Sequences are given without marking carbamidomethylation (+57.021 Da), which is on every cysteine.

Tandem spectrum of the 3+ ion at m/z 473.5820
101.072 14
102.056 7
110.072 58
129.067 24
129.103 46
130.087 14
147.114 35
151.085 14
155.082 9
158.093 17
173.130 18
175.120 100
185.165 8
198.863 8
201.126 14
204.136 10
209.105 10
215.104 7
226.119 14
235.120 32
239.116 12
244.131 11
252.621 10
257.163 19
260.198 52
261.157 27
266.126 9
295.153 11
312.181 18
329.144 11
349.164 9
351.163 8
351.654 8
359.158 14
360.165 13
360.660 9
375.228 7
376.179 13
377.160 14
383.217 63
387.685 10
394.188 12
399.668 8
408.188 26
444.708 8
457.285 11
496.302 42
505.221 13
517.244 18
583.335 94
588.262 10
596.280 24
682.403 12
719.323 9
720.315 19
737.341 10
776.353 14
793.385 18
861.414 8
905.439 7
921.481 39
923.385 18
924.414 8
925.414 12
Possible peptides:
1) QQHQTNVSIAHR - very high
Formula: C58H95N23O19; Monoisotopic mass: 1417.7175 Da; Bonds covered: 7 of 11; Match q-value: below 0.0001; Protein match: Iron-sulfur clusters transporter ATM1, mitochondrial (ATM1, Q59R09); Residues: 651-662; Order not shown by the fragments: Q1-H3, Q4-N6
What each peak is: 175.12 [y1 +R] | 312.18 [y2 +H] | 383.22 [y3 +A] | 496.30 [y4 +I] | 583.34 [y5 +S] | 682.40 [y6 +V] | 394.19 [b3 +QQH] | 737.34 [b6 +QTN] | 158.09 [y1-17] | 295.15 [y2-17] | 239.12 [b2-18] | 376.18 [b3-18] | 377.16 [b3-17] | 505.22 [b4-17] | 252.62 [b4-18(2+)] | 719.32 [b6-18] | 720.32 [b6-17] | 360.17 [b6-18(2+)] | 360.66 [b6-17(2+)] | 101.07 [a1] | 173.13 [internal SI-28] | 201.13 [internal SI] | 209.11 [internal AH] | 266.13 [internal QH] | 110.07 [H immonium]

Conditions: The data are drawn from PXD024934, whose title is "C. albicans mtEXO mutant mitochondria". This sample is of Candida albicans origin. The sample: material: isolated mitochondria; extract: FASP trypsin digest. Digestion protease: trypsin. Run on LTQ Orbitrap Elite, fragmented with HCD.